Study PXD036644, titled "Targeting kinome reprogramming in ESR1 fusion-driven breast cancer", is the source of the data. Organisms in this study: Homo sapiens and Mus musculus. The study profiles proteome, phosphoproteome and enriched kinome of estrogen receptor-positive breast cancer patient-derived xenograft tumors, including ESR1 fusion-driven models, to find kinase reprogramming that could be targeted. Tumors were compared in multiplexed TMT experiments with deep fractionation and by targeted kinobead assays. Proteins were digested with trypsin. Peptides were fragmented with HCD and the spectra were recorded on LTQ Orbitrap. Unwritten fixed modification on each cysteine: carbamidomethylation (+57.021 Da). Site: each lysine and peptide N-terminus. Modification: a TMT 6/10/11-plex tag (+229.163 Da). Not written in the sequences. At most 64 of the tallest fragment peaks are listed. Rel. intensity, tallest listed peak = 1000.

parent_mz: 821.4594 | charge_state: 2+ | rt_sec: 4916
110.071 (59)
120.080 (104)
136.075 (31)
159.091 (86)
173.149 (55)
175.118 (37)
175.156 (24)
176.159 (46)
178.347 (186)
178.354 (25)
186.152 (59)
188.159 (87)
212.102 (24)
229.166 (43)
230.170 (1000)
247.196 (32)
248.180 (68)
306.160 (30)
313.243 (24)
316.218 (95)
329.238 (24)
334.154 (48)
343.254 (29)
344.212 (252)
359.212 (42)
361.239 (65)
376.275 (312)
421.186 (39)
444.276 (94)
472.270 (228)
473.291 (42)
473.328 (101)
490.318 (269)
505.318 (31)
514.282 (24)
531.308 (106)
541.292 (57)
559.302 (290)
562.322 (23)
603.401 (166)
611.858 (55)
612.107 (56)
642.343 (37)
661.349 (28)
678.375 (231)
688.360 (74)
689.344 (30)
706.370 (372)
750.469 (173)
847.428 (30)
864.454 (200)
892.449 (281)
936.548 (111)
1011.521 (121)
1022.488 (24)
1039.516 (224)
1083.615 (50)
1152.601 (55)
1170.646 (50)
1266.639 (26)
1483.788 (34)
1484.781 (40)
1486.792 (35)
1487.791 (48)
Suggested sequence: NQSFWFINK - firm, 99%
Modified residues: only the fixed ones; Elemental formula: C73[13C]8H118N16[15N]2O18; Calculated mass: 1640.9081 Da; Explained intensity: 78%; Order not fixed by the main ion series: none
Marked peaks:
376.28 → y1
490.32 → y2
603.40 → y3
750.47 → y4
936.55 → y5
1083.62 → y6
1170.65 → y7
344.21 → b1
472.27 → b2
559.30 → b3
706.37 → b4
892.45 → b5
1039.52 → b6
1152.60 → b7
1266.64 → b8
473.29 → y2-NH3
541.29 → b3-H2O
688.36 → b4-H2O
689.34 → b4-NH3
1022.49 → b6-NH3
316.22 → a1
444.28 → a2
531.31 → a3
678.38 → a4
864.45 → a5
1011.52 → a6
306.16 → internal FW-CO
334.15 → internal FW
421.19 → internal SFW
120.08 → imm(F)
159.09 → imm(W)
230.17 → tag ion